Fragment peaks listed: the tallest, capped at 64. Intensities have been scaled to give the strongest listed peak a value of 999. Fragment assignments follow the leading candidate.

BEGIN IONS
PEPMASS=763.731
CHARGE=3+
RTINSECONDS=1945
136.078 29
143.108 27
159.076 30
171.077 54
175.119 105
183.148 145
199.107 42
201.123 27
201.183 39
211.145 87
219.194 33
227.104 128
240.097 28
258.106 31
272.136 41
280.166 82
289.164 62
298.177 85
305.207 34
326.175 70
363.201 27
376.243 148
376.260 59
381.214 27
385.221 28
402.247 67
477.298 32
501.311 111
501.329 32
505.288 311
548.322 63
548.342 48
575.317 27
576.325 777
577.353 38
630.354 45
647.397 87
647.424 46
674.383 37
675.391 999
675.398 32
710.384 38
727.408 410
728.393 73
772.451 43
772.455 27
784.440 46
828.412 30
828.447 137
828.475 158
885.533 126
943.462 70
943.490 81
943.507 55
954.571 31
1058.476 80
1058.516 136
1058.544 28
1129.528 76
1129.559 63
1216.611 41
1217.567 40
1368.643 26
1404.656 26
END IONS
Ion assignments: 159.076 [internal-SA] | 175.119 [y1] | 183.148 [internal-PL-CO] | 199.107 [internal-TP] | 201.123 [internal-LS] | 211.145 [internal-PL] | 227.104 [internal-PE] | 272.136 [y2-NH3] | 280.166 [internal-PLS-H2O] | 289.164 [y2] | 298.177 [internal-PLS] | 376.243 [b1] | 385.221 [y3-NH3] | 402.247 [y3] | 477.298 [a2] | 501.311 [y4] | 505.288 [b2] | 548.342 [a3] | 576.325 [b3] | 630.354 [y5] | 647.397 [a4] | 675.398 [b4] | 710.384 [y6-NH3] | 727.408 [y6] | 772.451 [b5] | 828.447 [y7] | 885.533 [b6] | 943.490 [y8] | 954.571 [b7-H2O] | 1058.516 [y9] | 1129.559 [y10] | 1404.656 [y13]
Peptide call: (itraq8)-AEAVPLSTSADDTPEVLNR
Reliability: confident, 99%
Other possibilities: none
Theoretical neutral mass: 2288.1803 Da
Share of listed intensity explained: 60%
Backbone bonds with an ion: 16 of 18
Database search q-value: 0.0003
Species: Felis catus
Order not shown by the fragments: S7-S9

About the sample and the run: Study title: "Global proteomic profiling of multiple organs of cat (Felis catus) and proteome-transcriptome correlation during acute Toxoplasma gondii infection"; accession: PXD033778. In terms of species, the sample is from Felis catus. Recorded for this sample: time: 7 days post-infection. Protease for the digest: trypsin. Instrument = TripleTOF 5600.